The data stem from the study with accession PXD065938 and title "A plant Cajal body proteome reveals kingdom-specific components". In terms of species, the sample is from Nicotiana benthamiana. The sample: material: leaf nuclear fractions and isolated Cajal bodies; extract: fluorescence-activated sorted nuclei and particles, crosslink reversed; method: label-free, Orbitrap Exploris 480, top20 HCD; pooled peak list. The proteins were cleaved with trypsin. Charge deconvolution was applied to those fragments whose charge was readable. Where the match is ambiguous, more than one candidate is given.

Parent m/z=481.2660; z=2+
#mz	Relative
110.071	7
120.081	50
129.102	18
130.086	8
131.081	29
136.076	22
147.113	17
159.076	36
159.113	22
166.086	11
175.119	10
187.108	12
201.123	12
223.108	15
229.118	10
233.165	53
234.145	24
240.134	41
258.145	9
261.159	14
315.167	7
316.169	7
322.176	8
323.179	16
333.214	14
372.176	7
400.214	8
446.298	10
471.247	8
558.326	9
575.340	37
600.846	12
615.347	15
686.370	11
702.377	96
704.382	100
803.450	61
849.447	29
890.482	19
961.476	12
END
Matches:
1. ASVEEIVSK, probability 99%
Chemical formula: C41H72N10O16
Matched intensity: 56%
Bonds covered: 8 of 8
Peak annotations: y1-H2O at 129.10, y1-NH3 at 130.09, a2 at 131.08, y1 at 147.11, b2 at 159.08, int(SV-CO) at 159.11, int(SV) at 187.11, int(VE-CO) at 201.12, int(VE) at 229.12, y2 at 234.15, b3-H2O at 240.13, b3 at 258.15, y3 at 333.21, int(EEI) at 372.18, y4 at 446.30, int(VEEI) at 471.25, y5 at 575.34, y6-H2O at 686.37, y6 at 704.38, y7 at 803.45, y8 at 890.48